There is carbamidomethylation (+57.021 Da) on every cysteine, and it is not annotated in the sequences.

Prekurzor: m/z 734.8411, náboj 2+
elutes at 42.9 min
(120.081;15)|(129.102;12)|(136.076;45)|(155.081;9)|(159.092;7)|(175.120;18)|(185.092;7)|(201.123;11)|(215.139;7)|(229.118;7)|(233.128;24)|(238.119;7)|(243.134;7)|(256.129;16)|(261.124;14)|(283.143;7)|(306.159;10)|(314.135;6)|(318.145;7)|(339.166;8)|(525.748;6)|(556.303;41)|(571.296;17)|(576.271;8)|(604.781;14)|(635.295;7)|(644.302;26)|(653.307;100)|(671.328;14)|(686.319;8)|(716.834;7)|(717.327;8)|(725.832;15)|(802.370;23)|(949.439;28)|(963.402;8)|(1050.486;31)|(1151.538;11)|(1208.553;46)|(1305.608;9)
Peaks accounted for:
175.120,y(1) +R
306.159,y(2) +M
556.303,y(4) +HI
671.328,y(5) +D
802.370,y(6) +M
949.439,y(7) +F
1050.486,y(8) +T
525.748,y(8)++
1151.538,y(9) +T
576.271,y(9)++
1208.553,y(10) +G
604.781,y(10)++
1305.608,y(11) +P
653.307,y(11)++
261.124,b(2) +YP
318.145,b(3) +G
644.302,y(11)-H2O++
233.128,a(2)
725.832,precursor-H2O++
155.081,internal-PG
238.119,internal-PGT-H2O
256.129,internal-PGT
120.081,F immonium
136.076,Y immonium
Match: YPGTTFMDHIMR
Estimated probability: 0.99
Calculated mass: 1467.6639 Da
Precursor error: +2.6 ppm
Cleavages seen: 10 of 11
Protein: ATP-citrate synthase (PSYICH_LOCUS3022, A0A9P0CK62)
Taxon: Psylliodes chrysocephalus
Neutral mass: 1467.668 Da
Residues whose order the peaks leave open: H9-I10

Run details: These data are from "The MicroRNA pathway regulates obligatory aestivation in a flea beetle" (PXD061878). Sample organism: Psylliodes chrysocephalus. Digestion of the proteins employed trypsin. Instrument used: Q Exactive. Fragmentation used: HCD.